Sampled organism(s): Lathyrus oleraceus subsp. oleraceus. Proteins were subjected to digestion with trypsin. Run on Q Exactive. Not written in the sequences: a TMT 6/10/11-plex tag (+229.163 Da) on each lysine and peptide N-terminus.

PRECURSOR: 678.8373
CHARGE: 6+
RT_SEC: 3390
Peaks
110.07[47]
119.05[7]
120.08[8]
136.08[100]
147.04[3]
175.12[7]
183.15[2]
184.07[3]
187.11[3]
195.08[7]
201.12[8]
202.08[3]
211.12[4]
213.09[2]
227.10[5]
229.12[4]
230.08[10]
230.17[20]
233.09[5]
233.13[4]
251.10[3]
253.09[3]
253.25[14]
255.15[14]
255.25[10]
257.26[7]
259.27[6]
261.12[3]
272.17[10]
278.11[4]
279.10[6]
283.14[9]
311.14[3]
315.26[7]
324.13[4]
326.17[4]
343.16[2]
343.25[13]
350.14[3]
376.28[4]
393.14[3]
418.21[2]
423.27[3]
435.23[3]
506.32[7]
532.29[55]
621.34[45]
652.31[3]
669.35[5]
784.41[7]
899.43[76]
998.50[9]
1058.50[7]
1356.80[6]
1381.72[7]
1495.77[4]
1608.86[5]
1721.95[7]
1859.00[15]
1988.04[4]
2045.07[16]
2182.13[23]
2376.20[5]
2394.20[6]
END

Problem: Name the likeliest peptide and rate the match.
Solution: IYDYDVYNDLGNPDHGEHLARPILGGSSTHPYPR, near certain

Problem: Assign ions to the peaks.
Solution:
m/z 110.07: imm. H
m/z 136.08: imm. Y
m/z 175.12: y1
m/z 184.07: int GGS-18
m/z 201.12: int DL-28
m/z 202.08: int GGS
m/z 213.09: int PD
m/z 229.12: int DL
m/z 230.08: int ND
m/z 230.17: cleaved tag
m/z 233.13: int PY-28
m/z 251.10: int YD-28
m/z 253.09: int DH
m/z 255.15: y2-17
m/z 261.12: int PY
m/z 272.17: y2
m/z 278.11: int YN
m/z 279.10: int YD
m/z 315.26: a1
m/z 324.13: int HGE
m/z 343.16: int NDL
m/z 343.25: b1
m/z 350.14: int PDH
m/z 393.14: int YND
m/z 418.21: y3-17
m/z 435.23: y3
m/z 506.32: b2
m/z 532.29: y4
m/z 621.34: b3
m/z 669.35: y5
m/z 784.41: b4
m/z 899.43: b5
m/z 998.50: b6
m/z 1058.50: y10
m/z 1381.72: y13
m/z 1608.86: y15
m/z 1721.95: y16
m/z 1859.00: y17
m/z 1988.04: y18
m/z 2045.07: y19
m/z 2182.13: y20
m/z 2376.20: y22-18
m/z 2394.20: y22

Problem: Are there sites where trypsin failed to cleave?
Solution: No.

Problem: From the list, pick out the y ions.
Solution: y1, y2, y3, y4, y5, y10, y13, y15, y16, y17, y18, y19, y20 and y22.